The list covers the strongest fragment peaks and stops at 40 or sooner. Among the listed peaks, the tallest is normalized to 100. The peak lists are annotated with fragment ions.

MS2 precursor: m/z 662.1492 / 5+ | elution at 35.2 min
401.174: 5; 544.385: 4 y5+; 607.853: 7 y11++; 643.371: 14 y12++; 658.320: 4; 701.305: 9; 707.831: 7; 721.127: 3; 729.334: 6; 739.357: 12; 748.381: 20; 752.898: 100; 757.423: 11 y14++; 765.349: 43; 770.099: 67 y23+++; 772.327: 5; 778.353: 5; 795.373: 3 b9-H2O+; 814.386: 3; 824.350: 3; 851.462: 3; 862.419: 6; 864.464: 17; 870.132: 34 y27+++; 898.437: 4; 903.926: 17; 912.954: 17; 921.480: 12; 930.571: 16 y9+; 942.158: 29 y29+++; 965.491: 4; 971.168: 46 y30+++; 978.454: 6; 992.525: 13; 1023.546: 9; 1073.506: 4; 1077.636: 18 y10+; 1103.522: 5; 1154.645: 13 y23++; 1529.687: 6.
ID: NLAPSSEGGGEPPKGSLGSAIDAHFGSLEGLVKK
Assignment confidence: 90%
Theoretical neutral mass: 3305.6892 Da | Explained intensity: 43% | Bond coverage: 10 of 33 | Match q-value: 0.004 | Precursor neutral mass: 3305.710 Da

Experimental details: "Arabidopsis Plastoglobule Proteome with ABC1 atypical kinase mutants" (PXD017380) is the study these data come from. Species sampled: Arabidopsis thaliana. Recorded for this sample: strain: Col-0; time: 2.5 weeks growth; medium: soil, 16 hour photoperiod. Digested with trypsin. Tandem mass spectra were obtained on Q Exactive.